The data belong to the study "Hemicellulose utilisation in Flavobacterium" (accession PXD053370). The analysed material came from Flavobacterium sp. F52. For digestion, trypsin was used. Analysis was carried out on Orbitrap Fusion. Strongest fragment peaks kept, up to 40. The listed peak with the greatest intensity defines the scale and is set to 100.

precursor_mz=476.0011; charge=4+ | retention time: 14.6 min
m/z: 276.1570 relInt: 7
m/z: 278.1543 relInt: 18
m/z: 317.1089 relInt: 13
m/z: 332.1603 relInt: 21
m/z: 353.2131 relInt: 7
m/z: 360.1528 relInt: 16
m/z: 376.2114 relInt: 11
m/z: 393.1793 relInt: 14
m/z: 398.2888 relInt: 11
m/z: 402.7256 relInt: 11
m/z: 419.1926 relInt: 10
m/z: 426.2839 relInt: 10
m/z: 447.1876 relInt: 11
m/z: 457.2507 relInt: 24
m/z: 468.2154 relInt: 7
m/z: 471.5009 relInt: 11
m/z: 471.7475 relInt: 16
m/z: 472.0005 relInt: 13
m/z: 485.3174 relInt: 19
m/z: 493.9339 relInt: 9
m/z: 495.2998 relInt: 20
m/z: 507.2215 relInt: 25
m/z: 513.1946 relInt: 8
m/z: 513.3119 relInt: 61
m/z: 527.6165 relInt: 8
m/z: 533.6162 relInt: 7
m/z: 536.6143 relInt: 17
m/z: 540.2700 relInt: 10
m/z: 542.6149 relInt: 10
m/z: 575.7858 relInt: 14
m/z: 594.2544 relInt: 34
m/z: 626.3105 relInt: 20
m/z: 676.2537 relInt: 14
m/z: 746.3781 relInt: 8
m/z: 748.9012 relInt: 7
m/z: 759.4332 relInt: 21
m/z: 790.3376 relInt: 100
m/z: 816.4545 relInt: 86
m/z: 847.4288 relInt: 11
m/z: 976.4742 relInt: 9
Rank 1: RVVASHTAIFREEEEK [high, 90%]
Modified residues: none
Calculated monoisotopic mass: 1899.9803 Da
Error: -2.6 ppm
Measured neutral mass: 1899.975 Da
Stretches of unproven order: R1-A4, I9-E13, E15-K16
Peak labels: y2 (276.1570), b7^2+ (376.2114), a4 (398.2888), b8-H2O^2+ (402.7256), b4 (426.2839), prec-H2O^4+ (471.5009), prec-NH3^4+ (471.7475), prec-NH3^4+ iso1 (472.0005), a5 (485.3174), b5-H2O (495.2998), b5 (513.3119), y8^2+ (540.2700), b14^3+ (542.6149), y9^2+ (575.7858), y10^2+ (626.3105), b13^2+ (748.9012)